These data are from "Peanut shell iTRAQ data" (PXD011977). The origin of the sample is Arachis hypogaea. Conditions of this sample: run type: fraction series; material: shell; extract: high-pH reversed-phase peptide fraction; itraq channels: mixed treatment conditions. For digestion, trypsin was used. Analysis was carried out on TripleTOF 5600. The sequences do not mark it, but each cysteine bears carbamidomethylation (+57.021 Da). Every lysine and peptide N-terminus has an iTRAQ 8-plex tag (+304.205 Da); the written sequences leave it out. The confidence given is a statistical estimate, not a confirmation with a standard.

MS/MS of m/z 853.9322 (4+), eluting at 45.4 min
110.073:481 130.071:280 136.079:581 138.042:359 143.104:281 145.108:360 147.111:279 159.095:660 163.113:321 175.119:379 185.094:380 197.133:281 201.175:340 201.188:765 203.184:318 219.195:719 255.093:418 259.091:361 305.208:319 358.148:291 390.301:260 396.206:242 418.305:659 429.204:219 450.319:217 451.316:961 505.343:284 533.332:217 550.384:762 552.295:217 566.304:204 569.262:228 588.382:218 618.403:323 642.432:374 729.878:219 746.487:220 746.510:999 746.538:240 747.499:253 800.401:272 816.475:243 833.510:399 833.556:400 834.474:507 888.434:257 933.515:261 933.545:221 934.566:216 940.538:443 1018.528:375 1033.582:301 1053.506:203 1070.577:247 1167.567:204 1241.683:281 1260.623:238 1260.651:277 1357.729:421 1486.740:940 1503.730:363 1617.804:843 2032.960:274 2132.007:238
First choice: ISLSEVHTADEMWTSGTMGELSPVVK (prob. 90%)
Mass error: -15.2 ppm
Matched intensity: 36%
Cleavages seen: 11 of 25
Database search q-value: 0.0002
Precursor neutral mass: 3411.700 Da
Marked peaks:
imm. H	110.073
a1+	390.301
b1+	418.305
y1+	451.316
y2+	550.384
b3+	618.403
y4+	746.510
b12-H2O++	800.401
b5-H2O+	816.475
y5+	833.556
b5+	834.474
b6+	933.545
b10+	1357.729
b11+	1486.740
b12+	1617.804
b17-H2O+	2132.007